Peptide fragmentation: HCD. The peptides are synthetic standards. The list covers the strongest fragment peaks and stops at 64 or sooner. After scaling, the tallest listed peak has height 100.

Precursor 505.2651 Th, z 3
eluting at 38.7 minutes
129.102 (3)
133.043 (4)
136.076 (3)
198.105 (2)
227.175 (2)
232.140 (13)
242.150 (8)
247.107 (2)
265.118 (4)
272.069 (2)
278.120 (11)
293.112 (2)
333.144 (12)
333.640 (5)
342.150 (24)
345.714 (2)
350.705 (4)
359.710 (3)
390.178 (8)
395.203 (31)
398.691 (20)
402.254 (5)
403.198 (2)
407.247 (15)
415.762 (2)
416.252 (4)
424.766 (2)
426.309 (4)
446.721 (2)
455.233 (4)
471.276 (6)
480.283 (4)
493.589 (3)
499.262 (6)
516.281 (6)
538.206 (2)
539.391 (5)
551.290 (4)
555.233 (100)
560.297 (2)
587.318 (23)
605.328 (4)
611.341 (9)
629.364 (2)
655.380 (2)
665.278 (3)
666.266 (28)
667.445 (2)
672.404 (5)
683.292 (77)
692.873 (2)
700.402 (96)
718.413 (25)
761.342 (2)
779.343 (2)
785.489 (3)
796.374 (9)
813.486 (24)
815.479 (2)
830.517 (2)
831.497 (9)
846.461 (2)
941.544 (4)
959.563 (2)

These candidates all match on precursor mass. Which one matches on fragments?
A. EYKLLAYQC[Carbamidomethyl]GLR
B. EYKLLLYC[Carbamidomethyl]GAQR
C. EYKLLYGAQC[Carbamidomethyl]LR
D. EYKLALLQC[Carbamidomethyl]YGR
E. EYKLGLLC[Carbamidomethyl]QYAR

D (EYKLALLQC[Carbamidomethyl]YGR). Matched b and y ion counts: 7 for A, 3 for B, 3 for C, 21 for D and 3 for E.

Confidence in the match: 99%
Annotated peaks: {"133.043": "imm(C(cam))", "136.076": "imm(Y)", "198.105": "y3 2+", "227.175": "int LL", "232.140": "y2", "242.150": "int LQ", "265.118": "a2", "278.120": "y4 2+", "293.112": "b2", "333.640": "y5-NH3 2+", "342.150": "y5 2+", "350.705": "b6-H2O 2+", "359.710": "b6 2+", "390.178": "y6-NH3 2+", "395.203": "y3", "398.691": "y6 2+", "403.198": "b3-H2O", "407.247": "b7-H2O 2+", "416.252": "b7 2+", "426.309": "int KLAL", "446.721": "y7-NH3 2+", "455.233": "y7 2+", "471.276": "b8-H2O 2+", "480.283": "b8 2+", "499.262": "precursor-H2O 3+", "516.281": "b4-H2O", "538.206": "y4-NH3", "551.290": "b9-H2O 2+", "555.233": "y4", "560.297": "b9 2+", "587.318": "b5-H2O", "605.328": "b5", "611.341": "y10 2+", "666.266": "y5-NH3", "683.292": "y5", "692.873": "y11 2+", "700.402": "b6-H2O", "718.413": "b6", "779.343": "y6-NH3", "796.374": "y6", "813.486": "b7-H2O", "831.497": "b7", "941.544": "b8-H2O", "959.563": "b8"}